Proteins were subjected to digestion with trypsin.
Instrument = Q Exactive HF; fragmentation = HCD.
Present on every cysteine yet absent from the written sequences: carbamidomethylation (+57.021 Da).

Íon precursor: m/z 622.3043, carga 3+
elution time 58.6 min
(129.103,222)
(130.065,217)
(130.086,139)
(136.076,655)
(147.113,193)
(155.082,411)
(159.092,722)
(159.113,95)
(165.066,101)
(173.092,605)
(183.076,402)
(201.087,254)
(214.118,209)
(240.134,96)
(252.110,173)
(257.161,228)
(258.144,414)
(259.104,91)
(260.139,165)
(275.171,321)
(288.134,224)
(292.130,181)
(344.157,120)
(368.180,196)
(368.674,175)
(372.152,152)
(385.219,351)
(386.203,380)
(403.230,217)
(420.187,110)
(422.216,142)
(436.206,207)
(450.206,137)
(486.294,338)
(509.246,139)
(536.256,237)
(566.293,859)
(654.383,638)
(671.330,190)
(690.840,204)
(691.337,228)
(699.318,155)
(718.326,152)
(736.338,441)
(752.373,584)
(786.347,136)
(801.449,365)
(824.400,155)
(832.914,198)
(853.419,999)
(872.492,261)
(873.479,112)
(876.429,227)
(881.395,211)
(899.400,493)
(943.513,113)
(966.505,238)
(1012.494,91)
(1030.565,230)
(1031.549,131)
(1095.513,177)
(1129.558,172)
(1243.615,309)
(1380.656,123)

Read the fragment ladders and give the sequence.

Neutral precursor mass: 1863.891 Da, from m/z 622.3043 at charge 3+.

y ions read from the C-terminal end; the starting point is water plus a proton (19.018):
y1 147.113: +128.095 = K
y2 275.171: +128.058 = Q
y3 403.230: +128.059 = Q
y4 566.293: +163.063 = Y
y5 752.373: +186.080 = W
y6 853.419: +101.046 = T
y7 966.505: +113.086 = L/I
y9 1243.615: +277.110 = a gap consistent with N + Y
From: last y ion; to: whole peptide (MH+); difference: 621.28 = a gap, not read here

In the b series, reading runs from the N-terminus and begins at a proton (1.007):
b2 201.087: +200.080 = a gap consistent with A + E
b4 372.152: +171.065 = a gap consistent with G + N
b ion 736.338: +364.186 = a gap, not read here
b ion 899.400: +163.062 = Y
b ion 1012.494: +113.094 = L/I

b 372.152 plus y 1243.615 differs from the neutral mass plus two protons by 250.14 = a gap consistent with H + L/I
b 736.338 plus y 1243.615 differs from the neutral mass plus two protons by 114.05 = N

Partial sequence: [200.080][171.065][250.14]NYLTWYQQK. L = Leu or Ile.

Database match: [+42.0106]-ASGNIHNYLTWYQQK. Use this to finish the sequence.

200.080 Da is [+42.0106]-AS, whose residues add up to 200.080.
171.065 Da is GN, whose residues add up to 171.064.
250.14 Da is IH, whose residues add up to 250.143.
Total: 1863.890 Da calculated, 1863.891 Da from the precursor.

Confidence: very likely
Marked peaks: y1-H2O (129.10), y1-NH3 (130.09), imm. Y (136.08), y1 (147.11), imm. W (159.09), a2 (173.09), b2-H2O (183.08), b2 (201.09), HN internal (252.11), y2-H2O (257.16), y2-NH3 (258.14), SGN internal (259.10), TW-CO internal (260.14), y2 (275.17), TW internal (288.13), YQ internal (292.13), a4 (344.16), y5-NH3 2+ (368.18), b7 2+ (368.67), b4 (372.15), y3-H2O (385.22), y3-NH3 (386.20), y3 (403.23), YQQ internal (420.19), GNIH internal (422.22), b8 2+ (450.21), y4 (566.29), y10 2+ (690.84), y10 2+ 13C (691.34), b7-H2O (718.33), b7 (736.34), y5 (752.37), y13-NH3 2+ (824.40), y13 2+ (832.91), y6 (853.42), y14 2+ (876.43), b8-H2O (881.40), b8 (899.40), y7 (966.51), b9 (1012.49), b10-H2O (1095.51), y9 (1243.62)